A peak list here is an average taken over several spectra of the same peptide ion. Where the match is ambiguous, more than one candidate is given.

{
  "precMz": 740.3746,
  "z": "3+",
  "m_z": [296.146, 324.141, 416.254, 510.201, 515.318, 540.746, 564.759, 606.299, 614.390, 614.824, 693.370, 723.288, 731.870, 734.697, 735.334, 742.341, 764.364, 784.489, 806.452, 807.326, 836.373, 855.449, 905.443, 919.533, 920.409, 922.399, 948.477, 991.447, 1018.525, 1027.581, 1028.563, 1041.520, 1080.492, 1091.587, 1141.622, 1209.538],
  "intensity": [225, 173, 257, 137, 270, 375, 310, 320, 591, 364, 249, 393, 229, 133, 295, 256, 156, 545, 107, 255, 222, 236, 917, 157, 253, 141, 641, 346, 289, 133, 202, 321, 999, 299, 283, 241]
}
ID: HWGEPAELAHGDIITLGTSSK
Certainty: 0.99
Share of listed intensity explained: 40%
Residues the ladder does not order: G3-E4, P5-E7, G11-D12, T15-K21
Fragment annotation: a2 (296.146) | b2 (324.141) | b4 (510.201) | b10++ (564.759) | y12-NH3++ (606.299) | y12++ (614.824) | y7 (693.370) | parent-NH3+++ (734.697) | y8 (806.452) | b7 (807.326) | y17++ (855.449) | y9 (919.533) | b8 (920.409) | y19++ (948.477) | b9 (991.447) | y20++ (1041.520) | y11 (1091.587)

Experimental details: Species: Zea mays. Frag. method: CID.